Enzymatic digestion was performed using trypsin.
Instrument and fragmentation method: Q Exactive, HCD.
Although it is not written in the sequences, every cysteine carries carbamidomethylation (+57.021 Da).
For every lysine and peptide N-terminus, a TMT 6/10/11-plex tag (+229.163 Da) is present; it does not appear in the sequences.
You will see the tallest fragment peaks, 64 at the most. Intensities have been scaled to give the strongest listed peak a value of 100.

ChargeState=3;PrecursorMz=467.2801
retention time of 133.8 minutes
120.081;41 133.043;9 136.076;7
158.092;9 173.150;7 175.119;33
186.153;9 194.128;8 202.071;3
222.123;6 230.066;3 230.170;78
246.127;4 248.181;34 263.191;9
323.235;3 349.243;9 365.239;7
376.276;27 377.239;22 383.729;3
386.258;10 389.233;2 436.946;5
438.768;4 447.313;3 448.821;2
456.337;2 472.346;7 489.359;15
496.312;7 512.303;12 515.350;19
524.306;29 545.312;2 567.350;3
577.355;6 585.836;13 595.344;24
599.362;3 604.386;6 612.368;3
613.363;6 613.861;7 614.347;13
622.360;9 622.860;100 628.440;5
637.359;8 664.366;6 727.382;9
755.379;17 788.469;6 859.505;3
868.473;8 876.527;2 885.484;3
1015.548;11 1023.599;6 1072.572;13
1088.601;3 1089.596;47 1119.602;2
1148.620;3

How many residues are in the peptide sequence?
Residues: 7.

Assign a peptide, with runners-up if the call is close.
FFACIKR
Estimated confidence: 0.99

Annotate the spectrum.
120.081 Imm-F, 133.043 Imm-C(cam), 158.092 y1-17, 175.119 y1, 230.170 intact tag, 323.235 y3^2, 349.243 a1, 377.239 b1, 438.768 y5^2, 496.312 a2, 512.303 y6^2, 515.350 y2-17, 524.306 b2, 567.350 a3, 595.344 b3, 613.363 b6^2, 613.861 b6^2 isotope, 628.440 y3-17, 727.382 a4, 755.379 b4, 788.469 y4-17, 859.505 y5-17, 876.527 y5, 1023.599 y6